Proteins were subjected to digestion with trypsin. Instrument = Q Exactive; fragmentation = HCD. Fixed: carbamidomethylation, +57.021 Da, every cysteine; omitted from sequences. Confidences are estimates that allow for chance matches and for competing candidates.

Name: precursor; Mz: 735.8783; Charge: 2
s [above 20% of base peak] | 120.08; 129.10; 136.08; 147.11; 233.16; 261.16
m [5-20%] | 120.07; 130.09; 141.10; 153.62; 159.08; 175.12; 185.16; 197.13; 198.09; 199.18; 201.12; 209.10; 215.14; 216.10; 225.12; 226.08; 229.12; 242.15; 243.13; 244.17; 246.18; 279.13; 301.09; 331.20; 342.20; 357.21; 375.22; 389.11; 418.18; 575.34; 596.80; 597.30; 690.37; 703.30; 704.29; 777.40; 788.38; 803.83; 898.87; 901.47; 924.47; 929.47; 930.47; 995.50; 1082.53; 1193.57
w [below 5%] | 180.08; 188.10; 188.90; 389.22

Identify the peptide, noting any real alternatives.
FLQSAFSDTVEVK (0.99)

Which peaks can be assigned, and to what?
147.11 y1 | 246.18 y2 | 375.22 y3 | 575.34 y5 | 690.37 y6 | 777.40 y7 | 924.47 y8 | 995.50 y9 | 1082.53 y10 | 261.16 b2 | 389.22 b3 | 129.10 y1-H2O | 130.09 y1-NH3 | 357.21 y3-H2O | 1193.57 y11-NH3 | 596.80 y11-H2O^2+ | 597.30 y11-NH3^2+ | 233.16 a2 | 159.08 internal-SA | 188.10 internal-QS-CO | 198.09 internal-QS-H2O | 201.12 internal-TV | 216.10 internal-QS | 229.12 internal-VE | 242.15 internal-LQ | 120.08 imm(F)

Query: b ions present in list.
b2 and b3.